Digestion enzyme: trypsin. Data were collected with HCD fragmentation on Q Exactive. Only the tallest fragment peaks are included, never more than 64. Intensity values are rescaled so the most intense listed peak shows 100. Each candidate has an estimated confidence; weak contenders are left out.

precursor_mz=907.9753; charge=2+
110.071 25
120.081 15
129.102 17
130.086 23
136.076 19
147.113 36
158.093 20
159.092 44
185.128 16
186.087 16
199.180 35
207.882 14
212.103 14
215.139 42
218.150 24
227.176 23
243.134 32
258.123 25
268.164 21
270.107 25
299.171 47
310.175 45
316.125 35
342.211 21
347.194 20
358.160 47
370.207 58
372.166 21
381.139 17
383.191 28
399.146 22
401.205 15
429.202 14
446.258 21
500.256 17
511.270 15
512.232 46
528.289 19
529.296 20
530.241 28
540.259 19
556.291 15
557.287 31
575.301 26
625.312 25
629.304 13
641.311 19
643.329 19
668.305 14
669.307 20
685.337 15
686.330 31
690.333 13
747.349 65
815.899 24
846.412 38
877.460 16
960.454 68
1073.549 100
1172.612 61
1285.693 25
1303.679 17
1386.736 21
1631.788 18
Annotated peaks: y1 +K at 147.113 | y2 +A at 218.150 | y3 +E at 347.194 | y4 +V at 446.258 | y5 +E at 575.301 | y6 +D at 690.333 | y7 +G at 747.349 | y8 +V at 846.412 | y9 +N at 960.454 | y10 +L at 1073.549 | y11 +V at 1172.612 | y12 +L at 1285.693 | y13 +T at 1386.736 | b2 +IE at 243.134 | b3 +D at 358.160 | b4 +A at 429.202 | b5 +T at 530.241 | b6 +L at 643.329 | y1-18 at 129.102 | y1-17 at 130.086 | y5-18 at 557.287 | b5-18 at 512.232 | b6-18 at 625.312 | a2 at 215.139 | a4 at 401.205
Interpretation: IEDATLVLNVGDEVEAK
Confidence in the match: 99%
Close rivals: none in contention
Mods: none; Elemental formula: C78H131N19O30; Mass error: +2.8 ppm; Share of listed intensity explained: 49%; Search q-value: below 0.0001; Residues whose order the peaks leave open: I1-E2